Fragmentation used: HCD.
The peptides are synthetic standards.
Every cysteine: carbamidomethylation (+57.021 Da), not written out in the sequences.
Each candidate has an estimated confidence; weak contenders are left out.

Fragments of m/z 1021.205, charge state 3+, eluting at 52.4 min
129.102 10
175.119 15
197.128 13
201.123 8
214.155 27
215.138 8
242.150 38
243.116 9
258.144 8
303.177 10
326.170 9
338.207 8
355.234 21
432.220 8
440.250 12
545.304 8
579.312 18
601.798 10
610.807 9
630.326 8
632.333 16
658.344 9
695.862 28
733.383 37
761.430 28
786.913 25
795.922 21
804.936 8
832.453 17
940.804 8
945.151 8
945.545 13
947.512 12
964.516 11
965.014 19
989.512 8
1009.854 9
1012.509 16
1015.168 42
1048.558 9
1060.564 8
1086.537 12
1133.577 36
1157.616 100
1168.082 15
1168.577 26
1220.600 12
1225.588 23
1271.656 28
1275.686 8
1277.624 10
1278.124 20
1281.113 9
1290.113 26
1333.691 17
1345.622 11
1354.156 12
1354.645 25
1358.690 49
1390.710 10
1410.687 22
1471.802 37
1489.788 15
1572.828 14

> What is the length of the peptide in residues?
Its length is 27 residues.

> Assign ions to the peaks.
y1+ +R at 175.119, y2+ +Q at 303.177, y3+ +E at 432.220, y4+ +L at 545.304, y5+ +S at 632.333, y6+ +T at 733.383, y7+ +V at 832.453, y8+ +L at 945.545, y9+ +D at 1060.564, y10+ +P at 1157.616, y10++ at 579.312, y11+ +N at 1271.656, y12+ +S at 1358.690, y14+ +TI at 1572.828, y14++ at 786.913, y18++ at 965.014, b9+ at 1133.577, b10+ +S at 1220.600, b10++ at 610.807, b11+ +L at 1333.691, b12+ +G at 1390.710, b12++ at 695.862, b13+ +V at 1489.788, b14++ +T at 795.922, b10-H2O++ at 601.798, b11-H2O++ at 658.344, internal TI-H2O at 197.128, internal SL at 201.123, internal TI at 215.138, internal SLG at 258.144, internal PDL at 326.170

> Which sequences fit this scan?
1. MLENYRNLVSLGVTISNPDLVTSLEQR (high, 99%)

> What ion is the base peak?
At m/z 1157.616 the ion is y10+, which denotes the last 10 residues (PDLVTSLEQR), charge 1+.